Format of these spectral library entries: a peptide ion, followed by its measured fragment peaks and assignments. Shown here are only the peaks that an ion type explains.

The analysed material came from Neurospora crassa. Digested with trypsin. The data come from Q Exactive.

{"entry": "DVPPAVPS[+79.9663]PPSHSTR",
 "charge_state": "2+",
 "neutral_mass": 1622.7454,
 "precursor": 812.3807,
 "peak_mz": [110.072,112.087,158.093,175.119,187.108,215.103,266.150,268.165,365.219,474.240,480.244,551.319,579.312,607.818,656.344,684.338,705.333,781.396,947.471,1045.444,1214.625],
 "height": [27,8,5,35,16,6,49,15,95,11,15,8,7,10,48,5,19,76,100,15,14],
 "ion": ["H immonium","R-17 immonium","y1-17","y1","a2","b2","internal PPA","internal PAV","internal VPPA","y9-98^2","b5","a6","b6","y12-98^2","y13-98^2","y6","y13^2","y7","y9-98","y9","y12-98"]}
Reliability: 99%